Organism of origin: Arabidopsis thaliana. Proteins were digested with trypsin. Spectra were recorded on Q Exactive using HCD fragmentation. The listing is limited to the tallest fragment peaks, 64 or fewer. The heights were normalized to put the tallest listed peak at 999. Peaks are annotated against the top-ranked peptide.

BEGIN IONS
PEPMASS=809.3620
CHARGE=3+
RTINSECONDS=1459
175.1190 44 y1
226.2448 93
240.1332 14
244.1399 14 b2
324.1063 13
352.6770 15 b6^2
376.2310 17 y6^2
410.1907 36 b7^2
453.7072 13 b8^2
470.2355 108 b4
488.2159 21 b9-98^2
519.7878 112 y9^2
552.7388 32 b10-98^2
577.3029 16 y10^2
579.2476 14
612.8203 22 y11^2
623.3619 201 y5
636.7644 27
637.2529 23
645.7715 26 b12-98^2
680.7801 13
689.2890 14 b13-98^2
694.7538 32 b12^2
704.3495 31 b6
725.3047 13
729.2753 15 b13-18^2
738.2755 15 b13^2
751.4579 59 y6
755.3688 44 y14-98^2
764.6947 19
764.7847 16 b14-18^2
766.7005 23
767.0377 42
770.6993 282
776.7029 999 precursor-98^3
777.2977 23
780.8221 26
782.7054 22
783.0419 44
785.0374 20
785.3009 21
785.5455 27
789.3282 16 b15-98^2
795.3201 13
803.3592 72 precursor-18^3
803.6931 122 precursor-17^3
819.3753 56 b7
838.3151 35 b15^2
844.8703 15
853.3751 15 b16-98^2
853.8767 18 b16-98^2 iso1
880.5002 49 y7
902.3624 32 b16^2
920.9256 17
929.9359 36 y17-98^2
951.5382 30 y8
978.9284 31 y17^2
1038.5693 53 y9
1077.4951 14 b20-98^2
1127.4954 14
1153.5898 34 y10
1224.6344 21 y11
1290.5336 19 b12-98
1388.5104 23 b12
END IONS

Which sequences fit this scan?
{"RSPEPHDSS[Phospho]EADSAEKPTHIR": 0.85, "RSPEPHDS[Phospho]SEADSAEKPTHIR": 0.15}
Too few site-determining ions to place the modification firmly.

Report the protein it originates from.
Protein BTR1 (BTR1, Q9LZ82), residues 18 to 38 (other genes whose proteins hold it: 2).

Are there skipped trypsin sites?
Yes: after R1 (1 in all).

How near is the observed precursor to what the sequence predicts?
The m/z calculates to 809.3626, so the error is -0.7 ppm.